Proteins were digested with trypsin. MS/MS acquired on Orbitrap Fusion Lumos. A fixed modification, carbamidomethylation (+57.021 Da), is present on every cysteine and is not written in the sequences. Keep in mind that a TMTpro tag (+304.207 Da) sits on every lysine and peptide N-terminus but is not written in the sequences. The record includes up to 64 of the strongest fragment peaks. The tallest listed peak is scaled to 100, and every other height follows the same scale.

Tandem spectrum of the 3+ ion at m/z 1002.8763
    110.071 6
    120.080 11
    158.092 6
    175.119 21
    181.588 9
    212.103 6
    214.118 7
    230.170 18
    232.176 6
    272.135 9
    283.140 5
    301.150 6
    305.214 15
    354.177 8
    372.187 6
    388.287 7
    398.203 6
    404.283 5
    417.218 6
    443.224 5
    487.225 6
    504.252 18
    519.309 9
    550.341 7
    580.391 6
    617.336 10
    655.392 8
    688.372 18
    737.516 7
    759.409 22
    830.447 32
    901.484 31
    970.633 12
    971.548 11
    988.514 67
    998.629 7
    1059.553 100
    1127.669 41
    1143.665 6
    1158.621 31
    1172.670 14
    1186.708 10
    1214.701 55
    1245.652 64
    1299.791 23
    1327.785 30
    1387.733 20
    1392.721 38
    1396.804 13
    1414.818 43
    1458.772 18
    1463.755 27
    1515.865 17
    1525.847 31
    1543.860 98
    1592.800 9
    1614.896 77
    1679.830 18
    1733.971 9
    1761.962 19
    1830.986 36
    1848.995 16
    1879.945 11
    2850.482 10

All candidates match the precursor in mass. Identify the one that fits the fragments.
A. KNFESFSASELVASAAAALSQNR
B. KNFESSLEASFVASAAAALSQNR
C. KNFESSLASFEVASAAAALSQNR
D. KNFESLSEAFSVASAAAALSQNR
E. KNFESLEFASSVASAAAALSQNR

Choice D (KNFESLSEAFSVASAAAALSQNR). Matches (b and y ions) = 17 for A, 23 for B, 19 for C, 27 for D and 21 for E.

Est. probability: 99%
Peak assignments:
mz,ion
120.080,F immonium
158.092,y1-17
175.119,y1
214.118,int. AAA
272.135,y2-17
301.150,int. ASAA
305.214,tag ion
417.218,y3
443.224,int. LSQN
487.225,y4-17
504.252,y4
617.336,y5
655.392,b6-18(2+)
688.372,y6
737.516,b1
759.409,y7
830.447,y8
901.484,y9
970.633,a3
988.514,y10
998.629,b3
1059.553,y11
1127.669,b4
1158.621,y12
1186.708,a5
1214.701,b5
1245.652,y13
1299.791,a6
1327.785,b6
1392.721,y14
1396.804,b7-18
1414.818,b7
1463.755,y15
1515.865,a8
1525.847,b8-18
1543.860,b8
1592.800,y16
1614.896,b9
1679.830,y17
1733.971,a10
1761.962,b10
1830.986,b11-18
1848.995,b11
1879.945,y19